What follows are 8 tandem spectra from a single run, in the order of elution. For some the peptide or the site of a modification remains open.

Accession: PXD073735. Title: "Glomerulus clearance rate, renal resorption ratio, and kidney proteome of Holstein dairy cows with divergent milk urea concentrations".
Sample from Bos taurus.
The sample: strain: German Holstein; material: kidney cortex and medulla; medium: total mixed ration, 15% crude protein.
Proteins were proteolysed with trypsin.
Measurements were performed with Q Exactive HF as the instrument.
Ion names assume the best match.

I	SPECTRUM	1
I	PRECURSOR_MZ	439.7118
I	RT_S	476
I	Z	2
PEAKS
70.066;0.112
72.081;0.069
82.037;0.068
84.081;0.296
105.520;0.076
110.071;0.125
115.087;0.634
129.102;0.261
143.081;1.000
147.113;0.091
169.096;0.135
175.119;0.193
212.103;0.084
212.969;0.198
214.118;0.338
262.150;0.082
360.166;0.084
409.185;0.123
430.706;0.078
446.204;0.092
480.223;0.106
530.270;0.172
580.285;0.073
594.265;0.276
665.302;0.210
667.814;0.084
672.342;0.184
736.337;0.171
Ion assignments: y1 at 175.119, y2 at 262.150, y3 at 409.185, y4 at 480.223, y5 at 594.265, y6 at 665.302, y7 at 736.337, b2 at 143.081, b3 at 214.118, y5-CH4SO at 530.270, y7-CH4SO at 672.342, a2 at 115.087, prec-H2O^2+ at 430.706
Plausible peptides:
#1 AAAANAM(+15.99)SR, 99%
Chemical formula: C33H59N13O13S

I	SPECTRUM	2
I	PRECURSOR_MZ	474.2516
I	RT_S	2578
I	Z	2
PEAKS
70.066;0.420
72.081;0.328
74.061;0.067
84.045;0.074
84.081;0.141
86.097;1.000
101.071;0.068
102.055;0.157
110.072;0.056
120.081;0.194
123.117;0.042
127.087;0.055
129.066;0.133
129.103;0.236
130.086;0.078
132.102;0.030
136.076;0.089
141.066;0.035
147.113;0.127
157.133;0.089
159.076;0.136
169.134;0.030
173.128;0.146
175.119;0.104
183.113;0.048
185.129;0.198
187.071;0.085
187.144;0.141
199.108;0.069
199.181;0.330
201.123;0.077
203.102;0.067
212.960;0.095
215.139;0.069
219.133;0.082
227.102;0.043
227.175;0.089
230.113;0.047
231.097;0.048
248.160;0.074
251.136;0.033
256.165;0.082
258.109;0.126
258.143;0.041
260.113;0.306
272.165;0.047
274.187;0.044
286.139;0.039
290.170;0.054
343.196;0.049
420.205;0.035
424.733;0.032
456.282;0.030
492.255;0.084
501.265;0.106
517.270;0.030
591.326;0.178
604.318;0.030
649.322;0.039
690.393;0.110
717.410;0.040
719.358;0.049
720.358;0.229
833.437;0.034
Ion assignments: y1 at 175.119, y2 at 274.187, y3 at 492.255, y4 at 591.326, y5 at 690.393, b2 at 129.066, b3 at 258.109, a2 at 101.071, a3 at 230.113, imm(V) at 72.081, imm(E-H2O) at 84.045, imm(E) at 102.055
Plausible peptides:
#1 AGEVVW(+31.99)VR, 75%

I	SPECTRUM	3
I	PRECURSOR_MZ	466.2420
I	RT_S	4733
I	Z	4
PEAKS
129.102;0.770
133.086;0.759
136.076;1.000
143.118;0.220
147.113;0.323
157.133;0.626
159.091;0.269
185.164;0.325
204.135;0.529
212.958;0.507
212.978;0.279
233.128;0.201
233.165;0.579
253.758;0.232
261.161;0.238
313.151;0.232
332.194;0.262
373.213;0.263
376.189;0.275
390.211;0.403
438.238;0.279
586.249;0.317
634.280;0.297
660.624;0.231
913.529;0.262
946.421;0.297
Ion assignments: y1 at 147.113, y2 at 204.135, y3 at 390.211, y5 at 634.280, y8 at 946.421, b3 at 332.194, y1-H2O at 129.102, a2 at 157.133, int. PSQ at 313.151, imm(W) at 159.091
Plausible peptides:
#1 ALFLDVQKPSQDEWGK as its M+1 isotope, 90%
Chemical formula: C85H129N21O26

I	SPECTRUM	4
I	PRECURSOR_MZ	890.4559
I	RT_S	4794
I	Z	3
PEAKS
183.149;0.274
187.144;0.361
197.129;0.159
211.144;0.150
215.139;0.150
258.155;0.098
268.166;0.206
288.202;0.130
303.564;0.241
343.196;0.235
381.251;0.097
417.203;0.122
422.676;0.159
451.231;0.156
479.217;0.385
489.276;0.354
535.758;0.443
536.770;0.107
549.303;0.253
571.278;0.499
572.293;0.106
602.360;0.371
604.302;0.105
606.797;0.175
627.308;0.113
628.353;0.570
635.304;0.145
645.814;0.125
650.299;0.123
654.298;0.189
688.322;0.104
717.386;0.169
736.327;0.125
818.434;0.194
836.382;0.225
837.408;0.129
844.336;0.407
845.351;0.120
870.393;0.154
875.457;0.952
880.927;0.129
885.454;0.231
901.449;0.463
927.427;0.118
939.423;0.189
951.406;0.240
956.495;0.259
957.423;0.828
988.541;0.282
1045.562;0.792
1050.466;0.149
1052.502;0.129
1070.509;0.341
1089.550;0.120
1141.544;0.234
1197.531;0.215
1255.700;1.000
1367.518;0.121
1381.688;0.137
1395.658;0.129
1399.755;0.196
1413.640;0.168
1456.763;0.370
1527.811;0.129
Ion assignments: y2 at 288.202, y5 at 489.276, y6 at 602.360, y7 at 717.386, y8 at 818.434, y9 at 875.457, y10 at 988.541, y11 at 1045.562, y13 at 1255.700, y13^2+ at 628.353, y15 at 1399.755, y16 at 1456.763, y17 at 1527.811, b11 at 844.336, b12 at 957.423, b13 at 1070.509, b14 at 1141.544, b12-H2O at 939.423, b13-H2O at 1052.502, b18-H2O at 1395.658, int. PL-CO at 183.149, int. PL at 211.144, int. PLG at 268.166, int. PLGL at 381.251
Plausible peptides:
#1 SPGGSSGGEGALIAAGGSPLGLGTDIGGSIR as its M+1 isotope, 95%
Chemical formula: C111H186N34O42

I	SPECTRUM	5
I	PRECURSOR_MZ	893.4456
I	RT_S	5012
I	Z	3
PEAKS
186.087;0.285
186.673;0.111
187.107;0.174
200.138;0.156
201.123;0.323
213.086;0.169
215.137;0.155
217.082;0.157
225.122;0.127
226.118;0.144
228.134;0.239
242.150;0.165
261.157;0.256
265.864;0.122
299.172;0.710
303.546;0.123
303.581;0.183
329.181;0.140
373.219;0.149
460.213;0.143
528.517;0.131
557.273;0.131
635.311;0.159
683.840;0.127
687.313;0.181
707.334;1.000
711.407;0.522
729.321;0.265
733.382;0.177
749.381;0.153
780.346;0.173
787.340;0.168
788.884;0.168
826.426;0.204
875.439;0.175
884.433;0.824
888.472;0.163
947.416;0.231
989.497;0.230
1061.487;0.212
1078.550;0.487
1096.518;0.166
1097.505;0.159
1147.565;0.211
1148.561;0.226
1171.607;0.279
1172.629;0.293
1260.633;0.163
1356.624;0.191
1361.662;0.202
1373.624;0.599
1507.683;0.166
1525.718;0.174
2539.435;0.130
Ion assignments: y3 at 373.219, y6 at 711.407, y7 at 826.426, y8 at 989.497, y10 at 1147.565, y11 at 1260.633, b2 at 217.082, y5-NH3^2+ at 299.172, y19-H2O^2+ at 1078.550, y10 isotope at 1148.561
Plausible peptides:
#1 SESVTTEELQEALLSAYDPQIPTR as its M+1 isotope, 90%
Chemical formula: C115H185N29O44

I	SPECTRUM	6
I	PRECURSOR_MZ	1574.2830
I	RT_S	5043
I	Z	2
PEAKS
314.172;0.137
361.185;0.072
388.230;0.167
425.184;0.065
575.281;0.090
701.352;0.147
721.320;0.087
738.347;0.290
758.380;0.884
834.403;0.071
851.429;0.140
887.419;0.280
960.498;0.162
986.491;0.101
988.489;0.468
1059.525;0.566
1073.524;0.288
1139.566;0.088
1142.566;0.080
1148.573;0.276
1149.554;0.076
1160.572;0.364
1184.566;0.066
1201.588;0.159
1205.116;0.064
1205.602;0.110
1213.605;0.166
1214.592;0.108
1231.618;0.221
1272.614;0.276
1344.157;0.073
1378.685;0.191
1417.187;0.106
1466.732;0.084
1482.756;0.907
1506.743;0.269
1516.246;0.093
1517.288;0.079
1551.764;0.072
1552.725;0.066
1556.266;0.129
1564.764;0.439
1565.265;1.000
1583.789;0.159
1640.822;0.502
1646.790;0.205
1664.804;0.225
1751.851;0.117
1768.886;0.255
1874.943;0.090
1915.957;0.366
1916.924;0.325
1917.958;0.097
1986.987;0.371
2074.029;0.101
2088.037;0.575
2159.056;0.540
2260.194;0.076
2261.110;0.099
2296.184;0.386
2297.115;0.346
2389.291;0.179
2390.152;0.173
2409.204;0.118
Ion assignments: y3 at 388.230, y6 at 701.352, y7 at 758.380, y8 at 887.419, y9 at 986.491, y10 at 1073.524, y11 at 1201.588, y12 at 1272.614, y14 at 1482.756, y15 at 1583.789, y16 at 1640.822, y17 at 1768.886, y18 at 1915.957, y19 at 1986.987, y20 at 2088.037, y21 at 2159.056, y22^2+ at 1148.573, y23 at 2409.204, y23^2+ at 1205.116, y26^2+ at 1417.187, y27^2+ at 1466.732, y28^2+ at 1516.246, b3 at 314.172, b5 at 575.281, b6 at 738.347, b7 at 851.429, b8 at 988.489, b9 at 1059.525, b10 at 1160.572, b11 at 1231.618, b12 at 1378.685, b13 at 1506.743, b15 at 1664.804, b17 at 1874.943, b19 at 2074.029, y11-NH3 at 1184.566, y17-NH3 at 1751.851, y22-H2O^2+ at 1139.566, b6-NH3 at 721.320, b7-NH3 at 834.403, b10-H2O at 1142.566, b11-H2O at 1213.605, b11-NH3 at 1214.592, b15-H2O at 1646.790, a8 at 960.498, prec-H2O^2+ at 1564.764, prec-NH3^2+ at 1565.265, int. VFN at 361.185, int. FNY at 425.184
Plausible peptides:
#1 DVVFNYLHATAFQGTPLAQSVEGPSENVR as its M+1 isotope, 99%
Chemical formula: C140H212N38O45

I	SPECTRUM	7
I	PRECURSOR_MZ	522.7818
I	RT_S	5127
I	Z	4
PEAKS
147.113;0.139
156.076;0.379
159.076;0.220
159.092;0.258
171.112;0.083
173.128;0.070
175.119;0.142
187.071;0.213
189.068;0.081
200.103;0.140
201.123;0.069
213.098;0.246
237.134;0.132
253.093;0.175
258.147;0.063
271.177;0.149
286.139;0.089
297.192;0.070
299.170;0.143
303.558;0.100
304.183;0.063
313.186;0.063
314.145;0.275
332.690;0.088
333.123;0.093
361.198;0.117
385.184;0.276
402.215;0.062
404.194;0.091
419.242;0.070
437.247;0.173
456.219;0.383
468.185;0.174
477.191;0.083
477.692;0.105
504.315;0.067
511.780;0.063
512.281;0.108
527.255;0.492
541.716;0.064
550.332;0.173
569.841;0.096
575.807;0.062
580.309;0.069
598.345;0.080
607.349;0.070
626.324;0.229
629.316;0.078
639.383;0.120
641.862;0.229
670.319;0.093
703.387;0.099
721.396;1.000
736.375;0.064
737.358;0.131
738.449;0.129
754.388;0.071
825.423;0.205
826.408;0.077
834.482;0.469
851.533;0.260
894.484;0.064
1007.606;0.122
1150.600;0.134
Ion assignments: y1 at 156.076, y2 at 213.098, y3 at 314.145, y4 at 385.184, y5 at 456.219, y6 at 527.255, y7 at 626.324, y8 at 754.388, y9 at 825.423, b2 at 237.134, b4 at 437.247, b5 at 550.332, b6 at 607.349, b6^2+ at 304.183, b7^2+ at 332.690, b8 at 721.396, b8^2+ at 361.198, b9 at 834.482, b11^2+ at 511.780, b13 at 1150.600, b13^2+ at 575.807, y8-H2O at 736.375, y8-NH3 at 737.358, b4-H2O at 419.242, b8-H2O at 703.387, int. TG at 159.076, int. IG at 171.112, int. VT-CO at 173.128, int. MG at 189.068, int. AQ at 200.103, int. VT at 201.123, int. AQV at 299.170, int. IAQ at 313.186
Plausible peptides:
#1 HVTVIGGGLMGAGIAQVAAATGH, 99%
Chemical formula: C90H150N28O27S

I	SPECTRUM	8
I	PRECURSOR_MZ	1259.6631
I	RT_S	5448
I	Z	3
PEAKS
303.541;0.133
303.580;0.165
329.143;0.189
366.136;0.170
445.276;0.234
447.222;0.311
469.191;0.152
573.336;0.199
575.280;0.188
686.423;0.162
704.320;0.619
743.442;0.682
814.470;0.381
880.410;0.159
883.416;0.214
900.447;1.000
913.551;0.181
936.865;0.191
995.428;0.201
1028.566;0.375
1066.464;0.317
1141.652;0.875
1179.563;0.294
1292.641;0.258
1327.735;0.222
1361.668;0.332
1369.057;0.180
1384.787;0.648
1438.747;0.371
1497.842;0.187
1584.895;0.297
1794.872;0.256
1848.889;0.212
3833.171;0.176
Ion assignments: y4 at 445.276, y5 at 573.336, y6 at 686.423, y7 at 743.442, y8 at 814.470, y9 at 913.551, y10 at 1028.566, y11 at 1141.652, y13 at 1327.735, y14 at 1384.787, y15 at 1497.842, y16 at 1584.895, y30^2+ at 1438.747, b4 at 447.222, b5 at 575.280, b6 at 704.320, b8 at 900.447, b8-NH3 at 883.416, int. AQE at 329.143
Plausible peptides:
#1 DLFAQEPVPPGSGDGALQDALLSLGSVIDVAGLQQAVK as its M+1 isotope, 90%
Chemical formula: C167H271N43O56